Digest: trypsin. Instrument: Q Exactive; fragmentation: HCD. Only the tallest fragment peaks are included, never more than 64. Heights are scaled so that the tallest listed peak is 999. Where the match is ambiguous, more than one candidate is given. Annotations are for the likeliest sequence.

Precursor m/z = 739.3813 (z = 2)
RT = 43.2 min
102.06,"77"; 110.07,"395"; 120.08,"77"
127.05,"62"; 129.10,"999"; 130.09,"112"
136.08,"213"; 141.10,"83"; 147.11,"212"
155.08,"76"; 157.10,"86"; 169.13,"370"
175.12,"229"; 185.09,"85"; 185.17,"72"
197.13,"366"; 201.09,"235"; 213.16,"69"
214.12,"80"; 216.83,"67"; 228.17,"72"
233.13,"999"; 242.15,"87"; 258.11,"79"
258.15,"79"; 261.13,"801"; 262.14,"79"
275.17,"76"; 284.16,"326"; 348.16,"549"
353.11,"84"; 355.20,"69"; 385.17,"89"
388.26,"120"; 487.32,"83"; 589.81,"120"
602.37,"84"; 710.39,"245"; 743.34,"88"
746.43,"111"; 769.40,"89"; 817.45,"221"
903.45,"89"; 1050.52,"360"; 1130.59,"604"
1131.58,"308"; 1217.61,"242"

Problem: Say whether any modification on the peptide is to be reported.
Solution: Yes, list oxidation on M1.

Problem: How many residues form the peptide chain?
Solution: 14 residues in total.

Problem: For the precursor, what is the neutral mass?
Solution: With 1.00728 as the proton mass, (m/z − 1.00728) × 2 = 1476.748 Da.

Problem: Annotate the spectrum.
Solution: [(129.10, "y1-H2O"), (233.13, "a2"), (261.13, "b2"), (1130.59, "y11"), (348.16, "b3"), (197.13, "b2-CH4SO"), (284.16, "b3-CH4SO"), (1217.61, "y12"), (201.09, "internal EA"), (817.45, "y8"), (147.11, "y1"), (388.26, "y3"), (130.09, "y1-NH3"), (746.43, "y7"), (385.17, "internal PSEA"), (242.15, "internal LQ"), (157.10, "internal SP-CO"), (185.09, "internal SP"), (487.32, "y4"), (258.15, "y2-NH3"), (258.11, "internal EAG"), (102.06, "immonium E"), (275.17, "y2"), (185.17, "internal VL-CO"), (213.16, "internal VL")]

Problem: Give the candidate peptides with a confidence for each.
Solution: M(ox)ISPSEAGAMVLQK, very high, 99%

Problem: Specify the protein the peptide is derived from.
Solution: Heat shock 70 kDa protein, mitochondrial (mhsp70, Q8I0H7), residues 137 to 150.

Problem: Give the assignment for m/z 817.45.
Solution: Peak m/z 817.45 -> y8: the last 8 residues (AGAMVLQK), charge 1+.